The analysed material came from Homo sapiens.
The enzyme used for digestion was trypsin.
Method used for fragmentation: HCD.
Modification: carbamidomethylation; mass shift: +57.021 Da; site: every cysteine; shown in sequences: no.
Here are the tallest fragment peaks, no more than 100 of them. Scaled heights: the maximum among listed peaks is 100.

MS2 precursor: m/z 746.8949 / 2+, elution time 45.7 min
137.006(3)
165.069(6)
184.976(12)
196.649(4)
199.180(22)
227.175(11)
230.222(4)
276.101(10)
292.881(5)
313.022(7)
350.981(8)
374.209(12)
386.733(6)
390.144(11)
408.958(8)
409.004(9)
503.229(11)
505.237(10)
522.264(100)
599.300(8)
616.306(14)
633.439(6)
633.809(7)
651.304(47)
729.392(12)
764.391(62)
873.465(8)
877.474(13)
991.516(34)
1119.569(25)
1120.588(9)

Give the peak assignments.
522.264 y4, 764.391 y6, 651.304 y5, 991.516 y8, 1119.569 y9, 199.180 a2, 616.306 b5, 877.474 y7, 374.209 b3, 729.392 b6, 227.175 b2, 503.229 internal IM(ox)QN, 390.144 internal M(ox)QN, 276.101 internal M(ox)Q, 505.237 y4-NH3, 633.809 y10²⁺

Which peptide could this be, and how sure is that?
LIM(ox)QNILEPSYR (confidence 0.99)

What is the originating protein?
Solute carrier family 25 member 43 (SLC25A43, Q8WUT9), residues 134 to 145.

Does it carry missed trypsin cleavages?
None present.

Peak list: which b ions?
b2, b3, b5 and b6.

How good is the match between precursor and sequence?
The expected m/z is 746.8951, making the error -0.2 ppm.